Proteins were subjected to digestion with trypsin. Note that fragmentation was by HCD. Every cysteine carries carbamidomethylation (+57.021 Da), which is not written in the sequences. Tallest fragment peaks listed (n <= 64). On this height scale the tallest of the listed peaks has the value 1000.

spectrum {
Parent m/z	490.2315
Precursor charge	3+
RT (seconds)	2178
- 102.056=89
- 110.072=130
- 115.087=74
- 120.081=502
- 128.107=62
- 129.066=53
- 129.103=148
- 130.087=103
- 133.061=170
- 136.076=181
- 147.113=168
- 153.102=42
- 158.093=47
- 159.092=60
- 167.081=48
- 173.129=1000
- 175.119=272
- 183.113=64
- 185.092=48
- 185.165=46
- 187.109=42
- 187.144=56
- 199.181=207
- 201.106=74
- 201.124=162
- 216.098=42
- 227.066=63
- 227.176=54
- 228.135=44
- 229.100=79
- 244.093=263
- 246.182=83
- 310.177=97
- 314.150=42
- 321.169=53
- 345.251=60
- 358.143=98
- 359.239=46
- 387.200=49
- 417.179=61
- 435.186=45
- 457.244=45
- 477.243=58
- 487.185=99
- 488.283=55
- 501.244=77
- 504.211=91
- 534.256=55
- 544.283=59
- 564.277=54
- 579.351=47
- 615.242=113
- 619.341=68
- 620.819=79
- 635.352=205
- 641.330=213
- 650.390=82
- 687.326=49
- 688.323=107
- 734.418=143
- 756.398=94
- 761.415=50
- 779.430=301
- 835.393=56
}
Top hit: PMEEQVNPSFYK
Match probability: 99%
Also possible: none in contention
Modified residues: none | Explained intensity: 29% | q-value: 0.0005 | Order not fixed by the main ion series: P1-M2, V6-N7, P8-S9
Fragment assignments:
147.113  y1
310.177  y2
457.244  y3
641.330  y5
321.169  y5^2+
229.100  b2
358.143  b3
487.185  b4
615.242  b5
129.103  y1-18
130.087  y1-17
201.106  a2
102.056  Imm-E
120.081  Imm-F
136.076  Imm-Y